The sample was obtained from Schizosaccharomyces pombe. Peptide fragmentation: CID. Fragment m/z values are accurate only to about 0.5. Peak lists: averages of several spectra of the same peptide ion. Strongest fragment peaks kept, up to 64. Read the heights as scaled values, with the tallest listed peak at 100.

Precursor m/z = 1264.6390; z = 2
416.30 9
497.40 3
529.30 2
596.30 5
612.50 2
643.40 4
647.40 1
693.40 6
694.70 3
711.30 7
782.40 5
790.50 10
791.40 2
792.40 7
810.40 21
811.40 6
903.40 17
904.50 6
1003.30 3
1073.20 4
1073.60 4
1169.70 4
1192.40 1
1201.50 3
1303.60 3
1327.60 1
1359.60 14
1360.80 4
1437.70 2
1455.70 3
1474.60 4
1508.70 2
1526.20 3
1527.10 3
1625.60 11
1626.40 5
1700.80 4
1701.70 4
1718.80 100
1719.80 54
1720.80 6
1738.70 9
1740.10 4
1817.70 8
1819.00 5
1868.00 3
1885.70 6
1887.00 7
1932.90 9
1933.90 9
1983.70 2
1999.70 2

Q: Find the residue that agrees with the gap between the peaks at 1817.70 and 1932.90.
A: The separation is 115.20, consistent with aspartate (D) at residue mass 115.03.

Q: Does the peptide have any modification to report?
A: No modifications to list.

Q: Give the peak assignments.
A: 1718.80 y16, 1719.80 y16 isotope, 810.40 b7, 903.40 y8, 1359.60 y13, 1625.60 b15, 790.50 y7, 1933.90 y18 isotope, 1932.90 y18, 416.30 y4, 1738.70 b16, 1817.70 y17, 711.30 b6, 792.40 b7-H2O, 1885.70 b17, 904.50 y8 isotope, 693.40 b6-H2O, 596.30 b5, 1626.40 b15 isotope, 782.40 a7, 1073.20 y20++, 643.40 y6, 1474.60 y14, 1700.80 y16-H2O, 1073.60 y10, 1169.70 b10, 1455.70 b13, 1201.50 y11, 1868.00 b17-H2O, 497.40 b4, 529.30 y5, 791.40 y7 isotope, 1508.70 b14-H2O, 1437.70 b13-H2O, 1327.60 b12

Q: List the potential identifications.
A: GYYIVDVPFDGTQAVLFNIPDGK, very high, 99%

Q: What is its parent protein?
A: Probable glutamate--tRNA ligase, cytoplasmic (gus1, O13775), residues 685 to 707.

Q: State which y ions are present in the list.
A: y4, y5, y6, y7, y8, y10, y11, y13, y14, y16, y17, y18 and y20.

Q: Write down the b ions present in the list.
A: b4, b5, b6, b7, b10, b12, b13, b15, b16 and b17.